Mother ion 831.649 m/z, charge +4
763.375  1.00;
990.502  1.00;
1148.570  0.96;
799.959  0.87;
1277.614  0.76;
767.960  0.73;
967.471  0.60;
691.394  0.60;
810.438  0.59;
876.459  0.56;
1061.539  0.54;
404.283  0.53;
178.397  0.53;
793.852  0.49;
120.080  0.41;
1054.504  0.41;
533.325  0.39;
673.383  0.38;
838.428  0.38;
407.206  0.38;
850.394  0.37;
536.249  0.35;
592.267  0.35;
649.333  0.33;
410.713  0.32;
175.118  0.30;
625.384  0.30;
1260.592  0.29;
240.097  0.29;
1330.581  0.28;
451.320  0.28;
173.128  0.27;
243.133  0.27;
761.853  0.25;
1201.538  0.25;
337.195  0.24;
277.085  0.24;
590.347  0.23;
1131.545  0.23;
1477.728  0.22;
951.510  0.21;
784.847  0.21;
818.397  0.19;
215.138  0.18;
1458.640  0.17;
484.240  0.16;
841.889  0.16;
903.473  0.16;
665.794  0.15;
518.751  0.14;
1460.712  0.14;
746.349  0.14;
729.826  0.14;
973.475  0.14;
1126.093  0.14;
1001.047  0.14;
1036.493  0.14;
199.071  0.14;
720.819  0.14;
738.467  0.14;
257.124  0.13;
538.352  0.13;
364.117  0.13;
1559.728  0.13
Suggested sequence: (tmtpro)-VEGTM(ox)ESM(ox)EQQLFSIESANLNLETMR
P(correct): 0.99
Alternatives: none found
Elemental formula: C132[13C]7H228N34[15N]2O51S3 | Calculated mass: 3322.5692 Da | Matched intensity: 65% | Cleavages seen: 21 of 25 | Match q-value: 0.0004 | Species: Saccharomyces cerevisiae | Precursor neutral mass: 3322.567 Da
Assignments: 175.118 -> y1, 407.206 -> y3, 536.249 -> y4, 649.333 -> y5, 763.375 -> y6, 876.459 -> y7, 990.502 -> y8, 1061.539 -> y9, 1148.570 -> y10, 1277.614 -> y11, 1477.728 -> y13, 404.283 -> b1, 533.325 -> b2, 590.347 -> b3, 691.394 -> b4, 838.428 -> b5, 967.471 -> b6, 1054.504 -> b7, 1201.538 -> b8, 1330.581 -> b9, 1458.640 -> b10, 746.349 -> y6-17, 973.475 -> y8-17, 1131.545 -> y10-17, 1260.592 -> y11-17, 1460.712 -> y13-17, 673.383 -> b4-18, 903.473 -> b6-64, 1036.493 -> b7-18, 810.438 -> a5, 215.138 -> internal-IE-28, 243.133 -> internal-IE, 257.124 -> internal-QQ, 277.085 -> internal-M(ox)E, 364.117 -> internal-M(ox)ES, 120.080 -> immonium F

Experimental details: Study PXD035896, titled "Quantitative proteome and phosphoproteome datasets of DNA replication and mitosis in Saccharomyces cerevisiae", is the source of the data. organism=Saccharomyces cerevisiae. Sample conditions: strain: W303; material: cells; genotype: wild type; medium: YEPD (yeast extract, peptone, glucose); method: TMT isobaric labelling. The proteins had been digested by trypsin. For these spectra the fragmentation method was HCD.